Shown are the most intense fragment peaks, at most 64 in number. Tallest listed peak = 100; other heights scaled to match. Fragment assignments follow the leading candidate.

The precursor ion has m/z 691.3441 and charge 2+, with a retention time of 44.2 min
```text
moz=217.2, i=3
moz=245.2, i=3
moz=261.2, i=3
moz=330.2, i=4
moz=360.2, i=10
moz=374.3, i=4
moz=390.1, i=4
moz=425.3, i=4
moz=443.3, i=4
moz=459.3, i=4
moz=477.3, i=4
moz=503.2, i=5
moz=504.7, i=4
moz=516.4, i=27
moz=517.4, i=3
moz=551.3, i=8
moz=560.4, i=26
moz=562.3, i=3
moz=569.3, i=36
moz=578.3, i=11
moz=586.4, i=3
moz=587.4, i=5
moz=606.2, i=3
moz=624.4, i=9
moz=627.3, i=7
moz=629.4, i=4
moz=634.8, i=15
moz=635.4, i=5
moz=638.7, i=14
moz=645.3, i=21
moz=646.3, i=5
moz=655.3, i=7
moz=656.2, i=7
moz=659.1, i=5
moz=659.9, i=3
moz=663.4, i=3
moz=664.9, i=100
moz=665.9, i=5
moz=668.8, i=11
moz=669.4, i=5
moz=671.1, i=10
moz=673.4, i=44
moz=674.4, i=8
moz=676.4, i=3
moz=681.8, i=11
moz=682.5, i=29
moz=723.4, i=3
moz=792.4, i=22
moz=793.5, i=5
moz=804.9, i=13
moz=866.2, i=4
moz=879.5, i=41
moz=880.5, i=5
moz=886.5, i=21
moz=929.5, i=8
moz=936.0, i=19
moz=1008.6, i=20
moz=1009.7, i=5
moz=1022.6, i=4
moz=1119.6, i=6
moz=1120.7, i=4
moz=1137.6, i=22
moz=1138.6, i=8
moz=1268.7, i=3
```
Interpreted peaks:
m/z 360.2: y2 +K(+57.02)R
m/z 459.3: y3 +V
m/z 516.4: y4 +G
m/z 645.3: y5 +E
m/z 792.4: y6 +F
m/z 879.5: y7 +S
m/z 1008.6: y8 +E
m/z 1137.6: y9 +E
m/z 569.3: y9++
m/z 1268.7: y10 +M
m/z 634.8: y10++
m/z 245.2: b2 +LM
m/z 374.3: b3 +E
m/z 503.2: b4 +E
m/z 1022.6: b9
m/z 1119.6: y9-H2O
m/z 560.4: y9-H2O++
m/z 217.2: a2
m/z 562.3: a5
m/z 682.5: p-H2O++
m/z 517.4: y4 13C
m/z 646.3: y5 13C
m/z 793.5: y6 13C
m/z 880.5: y7 13C
m/z 1009.7: y8 13C
m/z 1120.7: y9-H2O 13C
m/z 1138.6: y9 13C
Leading candidate: LMEESFEGVK(+57.02)R, 0.75
Measured neutral mass: 1380.674 Da

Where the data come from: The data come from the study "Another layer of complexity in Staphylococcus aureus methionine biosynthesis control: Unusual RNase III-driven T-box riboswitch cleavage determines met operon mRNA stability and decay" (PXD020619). The sample material stems from Staphylococcus aureus subsp. aureus str. Newman. Experimental condition: strain: Newman; material: cells; medium: chemically defined medium without methionine; treatment: methionine addition after methionine deprivation; dose: 10 mM methionine; time: 240 min after methionine addition; method: Orbitrap Elite, label-free. The digesting enzyme was trypsin. Which fragmentation method? CID. Expect fragment mass errors of up to 0.5 m/z.